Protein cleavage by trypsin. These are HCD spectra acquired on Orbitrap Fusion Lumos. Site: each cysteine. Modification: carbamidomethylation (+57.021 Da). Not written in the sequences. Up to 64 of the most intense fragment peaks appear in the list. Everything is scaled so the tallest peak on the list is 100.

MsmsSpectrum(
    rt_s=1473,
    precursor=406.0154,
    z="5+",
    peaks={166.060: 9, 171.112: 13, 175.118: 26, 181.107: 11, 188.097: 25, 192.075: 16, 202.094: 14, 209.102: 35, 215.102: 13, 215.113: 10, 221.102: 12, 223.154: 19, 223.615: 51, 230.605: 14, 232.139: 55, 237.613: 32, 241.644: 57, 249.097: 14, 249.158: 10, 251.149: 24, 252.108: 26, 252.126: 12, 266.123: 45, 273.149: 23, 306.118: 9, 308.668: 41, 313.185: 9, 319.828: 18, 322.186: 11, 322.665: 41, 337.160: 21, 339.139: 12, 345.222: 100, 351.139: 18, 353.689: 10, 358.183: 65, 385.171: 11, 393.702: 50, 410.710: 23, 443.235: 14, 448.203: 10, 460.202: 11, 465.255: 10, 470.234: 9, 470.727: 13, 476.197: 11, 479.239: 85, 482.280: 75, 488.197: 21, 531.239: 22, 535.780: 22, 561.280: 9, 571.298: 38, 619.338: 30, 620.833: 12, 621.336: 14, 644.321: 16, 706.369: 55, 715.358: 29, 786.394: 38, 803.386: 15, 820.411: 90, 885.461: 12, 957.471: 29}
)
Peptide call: AHQHGIAAVALHNSHHIGR (prob. 99%)
Modifications: none; Chemical formula: C87H136N34O23; Theoretical neutral mass: 2025.0518 Da; Precursor mass error: -5.5 ppm; Cleavages seen: 17 of 18; Observed mass: 2025.041 Da; Order not fixed by the main ion series: A1-H2
What each peak is:
int(GI)	171.11
y1	175.12
a2	181.11
b2	209.10
y2-NH3	215.11
int(LH-CO)	223.15
y2	232.14
b4^2+	237.61
y4^2+	241.64
int(LH)	251.15
int(HN)	252.11
b5^2+	266.12
int(GIAA)	313.19
y8^3+	319.83
int(ALH)	322.19
b6^2+	322.67
b3	337.16
int(HNS)	339.14
y3	345.22
y6^2+	353.69
b7^2+	358.18
b8^2+	393.70
y7^2+	410.71
b9^2+	443.24
int(HQHG)	460.20
y4-NH3	465.26
y8-NH3^2+	470.73
int(HNSH)	476.20
y8^2+	479.24
y4	482.28
b5	531.24
y9^2+	535.78
b16^3+	561.28
y10^2+	571.30
y5	619.34
y11^2+	620.83
y11^2+ 13C	621.34
b6	644.32
y6	706.37
b7	715.36
b8	786.39
y7-NH3	803.39
y7	820.41
b9	885.46
y8	957.47